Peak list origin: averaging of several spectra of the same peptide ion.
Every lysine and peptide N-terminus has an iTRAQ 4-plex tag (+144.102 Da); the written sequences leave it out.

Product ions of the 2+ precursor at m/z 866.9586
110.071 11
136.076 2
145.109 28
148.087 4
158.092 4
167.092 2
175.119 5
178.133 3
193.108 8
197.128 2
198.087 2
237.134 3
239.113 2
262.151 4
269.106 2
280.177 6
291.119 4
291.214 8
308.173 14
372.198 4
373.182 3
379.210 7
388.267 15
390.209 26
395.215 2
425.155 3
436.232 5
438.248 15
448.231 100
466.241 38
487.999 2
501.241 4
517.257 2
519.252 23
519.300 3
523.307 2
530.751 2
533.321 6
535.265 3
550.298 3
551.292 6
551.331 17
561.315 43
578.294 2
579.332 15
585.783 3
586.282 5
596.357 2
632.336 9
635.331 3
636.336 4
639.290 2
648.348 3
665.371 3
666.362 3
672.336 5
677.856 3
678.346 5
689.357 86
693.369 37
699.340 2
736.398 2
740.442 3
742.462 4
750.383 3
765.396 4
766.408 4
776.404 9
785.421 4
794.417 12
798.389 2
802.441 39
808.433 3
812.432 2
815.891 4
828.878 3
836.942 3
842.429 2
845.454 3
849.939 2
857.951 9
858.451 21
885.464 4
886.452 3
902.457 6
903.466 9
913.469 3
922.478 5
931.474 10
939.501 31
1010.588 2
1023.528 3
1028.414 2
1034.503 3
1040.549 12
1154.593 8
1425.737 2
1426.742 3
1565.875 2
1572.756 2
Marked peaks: 175.119 [y1], 262.151 [y2], 390.209 [y3], 519.252 [y4], 632.336 [y5], 689.357 [y6], 802.441 [y7], 939.501 [y8], 1040.549 [y9], 1154.593 [y10], 677.856 [y12^2+], 1425.737 [y13], 308.173 [b1], 379.210 [b2], 466.241 [b3], 693.369 [b5], 794.417 [b6], 931.474 [b7], 551.292 [b9^2+], 158.092 [y1-NH3], 372.198 [y3-H2O], 373.182 [y3-NH3], 501.241 [y4-H2O], 785.421 [y7-NH3], 922.478 [y8-NH3], 1023.528 [y9-NH3], 448.231 [b3-H2O], 561.315 [b4-H2O], 776.404 [b6-H2O], 913.469 [b7-H2O], 280.177 [a1], 438.248 [a3], 665.371 [a5], 857.951 [precursor-H2O^2+], 858.451 [precursor-NH3^2+], 239.113 [int. TH], 110.071 [imm(H)], 136.076 [imm(Y)], 145.109 [intact tag], 678.346 [y12^2+ isotope], 1426.742 [y13 isotope]
Possible peptides:
* YASINTHLGIEQSR (99%)
Molecular formula: C72[13C]3H121N22[15N]O24 | Calculated mass: 1731.9026 Da | Share of listed intensity explained: 74% | Bond coverage: 13 of 13 | Species: Plasmodium falciparum | Order taken from the database: none

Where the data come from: Species: Plasmodium falciparum. Fragmentation: HCD.